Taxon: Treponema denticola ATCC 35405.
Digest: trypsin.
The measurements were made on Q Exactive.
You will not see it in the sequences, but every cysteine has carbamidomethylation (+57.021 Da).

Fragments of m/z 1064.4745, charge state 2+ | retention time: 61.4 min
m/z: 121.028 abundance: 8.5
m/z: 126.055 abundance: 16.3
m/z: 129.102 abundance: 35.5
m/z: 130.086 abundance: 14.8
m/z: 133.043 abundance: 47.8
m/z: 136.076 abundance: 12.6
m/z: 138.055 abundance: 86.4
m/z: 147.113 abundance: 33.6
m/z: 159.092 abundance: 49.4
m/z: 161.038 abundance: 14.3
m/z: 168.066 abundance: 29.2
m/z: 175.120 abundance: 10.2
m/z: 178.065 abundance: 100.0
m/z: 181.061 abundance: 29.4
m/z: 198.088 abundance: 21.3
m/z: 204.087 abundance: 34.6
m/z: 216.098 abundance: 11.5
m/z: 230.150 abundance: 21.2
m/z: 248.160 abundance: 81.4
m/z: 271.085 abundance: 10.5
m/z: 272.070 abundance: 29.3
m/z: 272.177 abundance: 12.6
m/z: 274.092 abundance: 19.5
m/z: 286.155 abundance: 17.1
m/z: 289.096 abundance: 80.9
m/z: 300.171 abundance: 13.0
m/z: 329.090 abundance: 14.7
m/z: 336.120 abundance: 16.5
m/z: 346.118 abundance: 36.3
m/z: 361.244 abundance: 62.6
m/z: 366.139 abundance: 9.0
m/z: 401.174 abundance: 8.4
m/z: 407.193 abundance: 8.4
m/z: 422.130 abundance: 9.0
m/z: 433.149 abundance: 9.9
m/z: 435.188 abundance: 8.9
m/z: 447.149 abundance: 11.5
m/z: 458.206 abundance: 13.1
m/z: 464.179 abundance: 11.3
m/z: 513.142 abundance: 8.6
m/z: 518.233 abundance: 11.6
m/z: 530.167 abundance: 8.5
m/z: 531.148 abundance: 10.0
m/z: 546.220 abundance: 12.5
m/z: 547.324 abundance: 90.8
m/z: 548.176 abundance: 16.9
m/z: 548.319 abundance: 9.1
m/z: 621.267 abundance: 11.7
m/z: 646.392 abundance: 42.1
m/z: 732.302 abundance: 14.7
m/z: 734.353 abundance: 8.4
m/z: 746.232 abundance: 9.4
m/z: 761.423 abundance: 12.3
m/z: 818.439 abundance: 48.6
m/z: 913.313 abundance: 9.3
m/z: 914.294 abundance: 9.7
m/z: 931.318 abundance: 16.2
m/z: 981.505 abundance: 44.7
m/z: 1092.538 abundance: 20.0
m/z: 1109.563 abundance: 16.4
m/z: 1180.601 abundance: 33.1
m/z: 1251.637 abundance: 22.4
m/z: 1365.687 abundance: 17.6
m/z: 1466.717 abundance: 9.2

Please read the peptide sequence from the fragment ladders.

Precursor at m/z 1064.4745 and 2+, hence neutral mass 2126.934 Da.

y ions: C-terminus first, starting mass water plus a proton (19.018):
y1 147.113: +128.095 = K
y2 248.160: +101.047 = T
y3 361.244: +113.084 = L/I
y4 547.324: +186.080 = W
y5 646.392: +99.068 = V
y6 761.423: +115.031 = D
y7 818.439: +57.016 = G
y8 981.505: +163.066 = Y
y9 1109.563: +128.058 = Q
y10 1180.601: +71.038 = A
y11 1251.637: +71.036 = A
y12 1365.687: +114.050 = N
y13 1466.717: +101.030 = T
The last y ion falls 661.22 short of MH+, which corresponds to unidentified residues

Stepping through the b ions from the N-terminus, beginning from a proton (1.007):
b2 289.096: +288.089 = a gap that fits C(+57.02) + Q (order open)
b3 346.118: +57.022 = G
b4 433.149: +87.031 = S
b5 548.176: +115.027 = D

b 548.176 plus y 1466.717 differs from the neutral mass plus two protons by 114.06 = N

Putting the steps together: [288.089 Da]GSDNTNAAQYGDVWLTK. This is not a full sequence. I and L are not distinguished.

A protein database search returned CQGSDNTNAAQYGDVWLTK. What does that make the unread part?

C[Carbamidomethyl]Q weighs 288.089, for the gap of 288.089.
Peptide mass: 2126.933 Da (calculated).

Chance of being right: 0.99
Ions assigned: y_1 147.113 | y_2 248.160 | y_3 361.244 | y_4 547.324 | y_5 646.392 | y_6 761.423 | y_7 818.439 | y_8 981.505 | y_9 1109.563 | y_10 1180.601 | y_11 1251.637 | y_12 1365.687 | y_13 1466.717 | b_2 289.096 | b_3 346.118 | b_4 433.149 | b_5 548.176 | y_1-18 129.102 | y_1-17 130.086 | y_2-18 230.150 | y_9-17 1092.538 | b_2-18 271.085 | b_2-17 272.070 | b_3-17 329.090 | b_5-18 530.167 | b_5-17 531.148 | b_9-17 931.318 | a_1 133.043 | internal NT-18 198.088 | internal NT 216.098 | internal WL-28 272.177 | internal VW 286.155 | internal WL 300.171 | internal YGD 336.120 | internal YGDV 435.188 | internal GDVW 458.206 | internal QYGD 464.179 | Imm-Y 136.076 | Imm-W 159.092